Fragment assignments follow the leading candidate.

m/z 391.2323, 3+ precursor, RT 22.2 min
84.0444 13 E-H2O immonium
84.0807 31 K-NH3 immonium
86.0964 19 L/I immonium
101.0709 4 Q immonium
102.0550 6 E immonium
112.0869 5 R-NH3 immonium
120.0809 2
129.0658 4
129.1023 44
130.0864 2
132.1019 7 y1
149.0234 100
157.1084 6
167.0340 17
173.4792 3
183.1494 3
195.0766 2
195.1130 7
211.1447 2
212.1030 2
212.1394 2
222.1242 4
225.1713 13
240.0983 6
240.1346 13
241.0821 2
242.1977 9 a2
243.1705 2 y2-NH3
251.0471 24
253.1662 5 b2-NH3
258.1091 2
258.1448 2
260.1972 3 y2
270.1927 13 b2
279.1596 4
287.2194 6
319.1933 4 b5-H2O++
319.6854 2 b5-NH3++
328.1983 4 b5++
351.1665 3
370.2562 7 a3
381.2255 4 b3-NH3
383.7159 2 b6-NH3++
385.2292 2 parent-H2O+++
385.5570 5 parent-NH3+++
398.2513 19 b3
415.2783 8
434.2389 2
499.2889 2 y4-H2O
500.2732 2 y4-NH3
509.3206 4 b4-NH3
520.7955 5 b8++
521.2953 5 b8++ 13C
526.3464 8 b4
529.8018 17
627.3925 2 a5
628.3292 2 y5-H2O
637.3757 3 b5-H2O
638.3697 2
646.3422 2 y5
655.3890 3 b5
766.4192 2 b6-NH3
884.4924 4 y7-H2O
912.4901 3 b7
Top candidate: RLQKEQEKL
P(correct): 0.99
Alternative assignments: n/a
PTMs: none | Calculated monoisotopic mass: 1170.6721 Da | Error: +2.6 ppm | Share of listed intensity explained: 41% | Bonds covered: 6 of 8 | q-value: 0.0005

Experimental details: organism=Homo sapiens. Sample details: run type: fraction series; strain: SK-N-MC expressing HLA-A*02:01; material: cells; health: Ewing sarcoma; treatment: interferon gamma; dose: 100 IU/mL; time: 24 h; extract: HLA class I peptides (bb7.2 immunoprecipitation); fraction: 1. Note that the peptides were measured with no protease digestion. Spectra were recorded on Orbitrap Fusion using HCD fragmentation.